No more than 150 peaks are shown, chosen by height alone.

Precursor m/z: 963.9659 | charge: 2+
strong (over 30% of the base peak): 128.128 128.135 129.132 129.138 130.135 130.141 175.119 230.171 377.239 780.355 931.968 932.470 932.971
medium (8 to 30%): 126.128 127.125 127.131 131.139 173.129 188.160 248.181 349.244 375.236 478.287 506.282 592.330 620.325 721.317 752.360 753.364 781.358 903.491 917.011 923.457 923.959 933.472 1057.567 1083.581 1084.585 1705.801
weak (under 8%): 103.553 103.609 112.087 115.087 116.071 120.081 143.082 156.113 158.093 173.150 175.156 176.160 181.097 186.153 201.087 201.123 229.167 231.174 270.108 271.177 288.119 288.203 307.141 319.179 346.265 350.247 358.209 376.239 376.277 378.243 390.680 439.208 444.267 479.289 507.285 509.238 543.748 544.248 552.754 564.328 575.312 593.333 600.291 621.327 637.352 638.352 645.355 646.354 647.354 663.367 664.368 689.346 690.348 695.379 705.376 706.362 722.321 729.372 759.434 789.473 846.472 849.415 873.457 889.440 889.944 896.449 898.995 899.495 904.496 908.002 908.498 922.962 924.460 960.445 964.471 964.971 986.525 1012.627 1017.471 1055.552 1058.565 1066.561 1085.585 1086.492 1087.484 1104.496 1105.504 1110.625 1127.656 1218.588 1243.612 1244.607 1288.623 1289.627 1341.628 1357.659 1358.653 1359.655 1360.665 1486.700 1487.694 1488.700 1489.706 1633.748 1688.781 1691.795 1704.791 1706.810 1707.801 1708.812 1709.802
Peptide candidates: {"(tmt)-FENC(cam)PM(ox)GSLAAESIR": 0.98}
Theoretical neutral mass: 1925.9178 Da; Precursor error: -0.3 ppm; Share of listed intensity explained: 75%; Backbone bonds with an ion: 12 of 14; Protein: Xin actin-binding repeat-containing protein 1 (Xirp1, O70373); Neutral mass: 1925.917 Da; Peptide ends: one end was not made by the enzyme; Residues whose order the peaks leave open: P5-M6, A11-E12
Peaks accounted for: 112.087 imm(R-NH3); 120.081 imm(F); 126.128 reporter; 127.125 reporter; 127.131 reporter; 128.128 reporter; 128.135 reporter; 129.132 reporter; 129.138 reporter; 130.135 reporter; 130.141 reporter; 131.139 reporter; 158.093 y1-NH3; 175.119 y1; 230.171 cleaved tag; 231.174 cleaved tag iso1; 270.108 AES-H2O internal; 271.177 y2-NH3; 288.119 AES internal; 288.203 y2; 349.244 a1; 350.247 a1 iso1; 358.209 y3-NH3; 375.236 y3; 376.239 y3 iso1; 377.239 b1; 378.243 b1 iso1; 478.287 a2; 479.289 a2 iso1; 506.282 b2; 507.285 b2 iso1; 575.312 y5; 592.330 a3; 593.333 a3 iso1; 620.325 b3; 621.327 b3 iso1; 646.354 y6; 647.354 y6 iso1; 752.360 a4; 753.364 a4 iso1; 759.434 y7; 780.355 b4; 781.358 b4 iso1; 846.472 y8; 903.491 y9; 904.496 y9 iso1; 931.968 parent-CH4SO++; 932.470 parent-CH4SO++ iso1; 932.971 parent-CH4SO++ iso2; 933.472 parent-CH4SO++ iso3; 960.445 b6-CH4SO; 986.525 y10-CH4SO; 1017.471 b7-CH4SO; 1083.581 y11-CH4SO; 1084.585 y11-CH4SO iso1; 1085.585 y11-CH4SO iso2; 1104.496 b8-CH4SO; 1105.504 b8-CH4SO iso1; 1243.612 y12-CH4SO; 1244.607 y12-CH4SO iso1; 1288.623 b10-CH4SO; 1289.627 b10-CH4SO iso1; 1357.659 y13-CH4SO; 1358.653 y13-CH4SO iso1; 1359.655 b11-CH4SO; 1360.665 b11-CH4SO iso1; 1486.700 y14-CH4SO; 1487.694 y14-CH4SO iso1; 1488.700 b12-CH4SO; 1489.706 b12-CH4SO iso1

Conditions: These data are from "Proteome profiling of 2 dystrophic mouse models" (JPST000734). Taxon: Mus musculus. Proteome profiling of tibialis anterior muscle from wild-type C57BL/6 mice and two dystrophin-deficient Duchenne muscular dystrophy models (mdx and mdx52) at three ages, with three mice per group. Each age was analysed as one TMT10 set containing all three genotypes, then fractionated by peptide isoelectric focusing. The sample: strain: C57BL/6 background; material: tibialis anterior muscle; health: mixed: healthy and Duchenne muscular dystrophy models; time: 16 weeks of age; multiplexed genotypes: wild type, mdx, mdx52 (3 mice each); fraction: IEF fraction 47. Protein cleavage by trypsin. Fragmentation was carried out by HCD, with Q Exactive as the instrument.